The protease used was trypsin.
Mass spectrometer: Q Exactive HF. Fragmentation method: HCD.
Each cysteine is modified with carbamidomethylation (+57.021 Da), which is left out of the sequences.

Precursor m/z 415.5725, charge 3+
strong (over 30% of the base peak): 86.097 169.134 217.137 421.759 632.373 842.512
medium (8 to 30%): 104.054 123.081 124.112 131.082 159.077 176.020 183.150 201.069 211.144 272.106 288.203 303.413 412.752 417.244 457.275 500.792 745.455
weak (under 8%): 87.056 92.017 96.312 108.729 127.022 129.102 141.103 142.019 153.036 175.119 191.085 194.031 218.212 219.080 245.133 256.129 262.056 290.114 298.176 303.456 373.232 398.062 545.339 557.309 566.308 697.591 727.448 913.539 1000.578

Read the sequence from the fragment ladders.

Precursor at m/z 415.5725 and 3+, hence neutral mass 1243.696 Da.

Beginning at water plus a proton (19.018), read the y ions from the C-terminus:
y1 175.119: +156.101 = R
y2 288.203: +113.084 = L/I
y3 417.244: +129.041 = E
y4 545.339: +128.095 = K
y5 632.373: +87.034 = S
y6 745.455: +113.082 = L/I
y7 842.512: +97.057 = P
y8 913.539: +71.027 = A
y9 1000.578: +87.039 = S
Remaining mass between the last y ion and MH+: 244.12 = a gap that fits F + P, or L/I + M (order open)

What the steps support is (244.12 Da)SAPLSKELR; they leave the rest open. Read L as L or I.

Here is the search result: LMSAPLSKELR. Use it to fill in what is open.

Gap 244.12 -> LM (244.125)
Whole peptide: calculated 1243.696 Da, measured 1243.696.

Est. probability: 0.99
Annotated peaks:
mz,ion
175.12,y1 +R
288.20,y2 +L
417.24,y3 +E
545.34,y4 +K
632.37,y5 +S
745.46,y6 +L
373.23,y6 2+
842.51,y7 +P
421.76,y7 2+
913.54,y8 +A
457.28,y8 2+
1000.58,y9 +S
500.79,y9 2+
566.31,y10 2+ +M
245.13,b2 +LM
727.45,y6-H2O
412.75,y7-H2O 2+
557.31,y10-H2O 2+
217.14,a2
131.08,internal SA-CO
159.08,internal SA
183.15,internal PL-CO
191.09,internal MS-CO
201.07,internal MS-H2O
211.14,internal PL
219.08,internal MS
256.13,internal SAP
298.18,internal PLS
86.10,L/I immonium
104.05,M immonium